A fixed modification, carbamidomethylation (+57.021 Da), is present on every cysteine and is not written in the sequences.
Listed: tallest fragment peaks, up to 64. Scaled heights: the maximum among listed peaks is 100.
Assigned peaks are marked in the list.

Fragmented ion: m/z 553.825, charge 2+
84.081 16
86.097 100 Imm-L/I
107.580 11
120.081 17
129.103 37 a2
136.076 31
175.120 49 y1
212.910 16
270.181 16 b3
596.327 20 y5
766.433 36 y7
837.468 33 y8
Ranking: {"GVIAGIGQVHR": "very likely"}
Modified residues: none | Calculated monoisotopic mass: 1105.6356 Da | Backbone bonds with an ion: 4 of 10 | Observed mass: 1105.635 Da | Stretches of unproven order: G1-I3, G5-I6, G7-H10

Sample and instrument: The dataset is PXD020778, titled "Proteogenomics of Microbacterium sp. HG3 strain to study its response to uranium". The analysed material came from Microbacterium sp. Protease: trypsin. Instrument of acquisition: Q Exactive HF.